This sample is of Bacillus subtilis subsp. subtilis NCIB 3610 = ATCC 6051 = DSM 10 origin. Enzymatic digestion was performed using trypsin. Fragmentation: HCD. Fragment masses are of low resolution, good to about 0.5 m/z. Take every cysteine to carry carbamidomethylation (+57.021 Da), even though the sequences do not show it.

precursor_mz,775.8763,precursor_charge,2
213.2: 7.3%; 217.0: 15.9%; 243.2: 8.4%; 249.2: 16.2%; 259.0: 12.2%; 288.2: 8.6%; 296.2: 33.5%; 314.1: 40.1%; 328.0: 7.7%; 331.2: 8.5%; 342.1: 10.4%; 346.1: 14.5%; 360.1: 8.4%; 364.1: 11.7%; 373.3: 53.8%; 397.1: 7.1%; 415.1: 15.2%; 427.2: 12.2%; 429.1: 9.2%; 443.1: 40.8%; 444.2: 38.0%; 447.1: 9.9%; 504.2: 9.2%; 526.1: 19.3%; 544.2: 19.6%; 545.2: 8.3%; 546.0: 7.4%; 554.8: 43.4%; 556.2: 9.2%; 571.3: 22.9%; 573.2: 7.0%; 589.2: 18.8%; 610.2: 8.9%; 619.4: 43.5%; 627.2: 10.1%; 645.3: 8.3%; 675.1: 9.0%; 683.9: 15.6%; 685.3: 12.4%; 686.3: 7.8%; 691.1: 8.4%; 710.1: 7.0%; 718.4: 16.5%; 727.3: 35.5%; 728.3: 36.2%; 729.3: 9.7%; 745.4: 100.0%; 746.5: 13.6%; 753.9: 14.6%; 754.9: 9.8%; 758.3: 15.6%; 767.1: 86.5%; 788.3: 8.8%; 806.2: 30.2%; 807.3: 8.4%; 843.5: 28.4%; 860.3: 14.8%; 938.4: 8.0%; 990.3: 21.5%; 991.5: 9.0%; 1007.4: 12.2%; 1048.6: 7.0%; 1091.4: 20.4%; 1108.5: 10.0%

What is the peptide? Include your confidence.
PSEETFDTAELRR - very high

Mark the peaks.
b3 = 314.1 | y2 = 331.2 | y6^2 = 373.3 | a4 = 415.1 | y3-17 = 427.2 | b4 = 443.1 | y8^2 = 504.2 | b5-18 = 526.1 | b5 = 544.2 | b5 13C = 545.2 | y9^2 = 554.8 | y4-17 = 556.2 | y4 = 573.2 | y10^2 = 619.4 | y11^2 = 683.9 | b6 = 691.1 | y12^2 = 727.3 | y6 = 745.4 | y6 13C = 746.5 | p-18^2 = 767.1 | b7-18 = 788.3 | b7 = 806.2 | b7 13C = 807.3 | y7 = 860.3 | y8 = 1007.4 | y9 = 1108.5

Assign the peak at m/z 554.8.
The peak at m/z 554.8 belongs to y9^2, i.e. the last 9 residues (TFDTAELRR), charge 2+.